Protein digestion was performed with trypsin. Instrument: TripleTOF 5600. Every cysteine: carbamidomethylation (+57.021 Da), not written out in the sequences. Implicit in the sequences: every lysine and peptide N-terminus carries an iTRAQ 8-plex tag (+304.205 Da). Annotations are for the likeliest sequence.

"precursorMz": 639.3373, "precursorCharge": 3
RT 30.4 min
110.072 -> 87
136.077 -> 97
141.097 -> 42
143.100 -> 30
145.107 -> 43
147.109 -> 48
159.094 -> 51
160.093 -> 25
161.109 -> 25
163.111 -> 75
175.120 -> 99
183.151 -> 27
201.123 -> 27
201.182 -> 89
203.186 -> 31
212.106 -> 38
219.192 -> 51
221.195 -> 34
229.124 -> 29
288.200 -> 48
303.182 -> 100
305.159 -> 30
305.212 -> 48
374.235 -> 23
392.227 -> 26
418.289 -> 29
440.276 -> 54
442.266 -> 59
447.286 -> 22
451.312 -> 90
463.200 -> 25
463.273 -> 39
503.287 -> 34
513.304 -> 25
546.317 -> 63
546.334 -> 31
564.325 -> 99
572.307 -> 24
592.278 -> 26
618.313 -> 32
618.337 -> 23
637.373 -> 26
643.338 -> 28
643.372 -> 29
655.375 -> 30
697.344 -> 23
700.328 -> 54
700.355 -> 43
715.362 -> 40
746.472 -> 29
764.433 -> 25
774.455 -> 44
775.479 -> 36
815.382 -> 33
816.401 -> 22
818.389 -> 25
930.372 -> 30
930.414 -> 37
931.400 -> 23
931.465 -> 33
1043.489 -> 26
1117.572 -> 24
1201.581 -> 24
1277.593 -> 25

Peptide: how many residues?
A total of 15 residues.

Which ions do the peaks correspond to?
175.120,y1
700.328,y6
815.382,y7
930.414,y8
1043.489,y9
463.273,b2
564.325,b3
774.455,b5
305.159,y2-NH3
546.317,b3-H2O
643.372,b4-H2O
746.472,a5
136.077,imm. Y
305.212,intact tag

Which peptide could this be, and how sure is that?
SATPLVIDN[Deamidated]GASYFR
Match probability: 0.85

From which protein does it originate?
Actin-related protein 5 (Ahy_B03g063042, A0A444ZW67), residues 18 to 32; number of other genes with the same peptide: 1.

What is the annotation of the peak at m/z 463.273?
The annotation at m/z 463.273 is b2, which stands for the first 2 residues (SA), charge 1+.

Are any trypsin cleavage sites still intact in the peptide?
It has none.